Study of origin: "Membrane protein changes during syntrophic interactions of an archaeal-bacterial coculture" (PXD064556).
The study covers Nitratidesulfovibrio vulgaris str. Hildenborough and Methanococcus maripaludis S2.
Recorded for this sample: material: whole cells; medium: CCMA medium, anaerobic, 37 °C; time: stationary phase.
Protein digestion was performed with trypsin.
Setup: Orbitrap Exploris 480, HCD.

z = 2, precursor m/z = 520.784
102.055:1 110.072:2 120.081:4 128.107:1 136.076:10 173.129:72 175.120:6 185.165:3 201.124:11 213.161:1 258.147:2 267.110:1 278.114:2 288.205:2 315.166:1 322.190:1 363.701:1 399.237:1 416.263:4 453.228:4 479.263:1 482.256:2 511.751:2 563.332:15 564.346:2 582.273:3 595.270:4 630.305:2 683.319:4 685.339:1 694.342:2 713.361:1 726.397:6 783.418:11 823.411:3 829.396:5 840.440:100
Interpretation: SLGGYFQLR (near certain)
PTMs: none
Calculated monoisotopic mass: 1039.5451 Da
Explained intensity: 85%
Precursor neutral mass: 1039.553 Da
Annotated peaks:
m/z 175.120: y(1)+
m/z 288.205: y(2)+
m/z 416.263: y(3)+
m/z 563.332: y(4)+
m/z 726.397: y(5)+
m/z 363.701: y(5)++
m/z 783.418: y(6)+
m/z 840.440: y(7)+
m/z 201.124: b(2)+
m/z 258.147: b(3)+
m/z 315.166: b(4)+
m/z 399.237: y(3)-NH3+
m/z 823.411: y(7)-NH3+
m/z 173.129: a(2)+
m/z 278.114: int GGY
m/z 120.081: immonium F
m/z 136.076: immonium Y
Probably co-isolated: LVHEFSYTEMFR/3 at m/z 520.25, with b(2)+ 213.161, y(2)+ 322.190, y(3)+ 453.228, b(4)+ 479.263, y(4)+ 582.273, y(5)+ 683.319, b(6)+ 713.361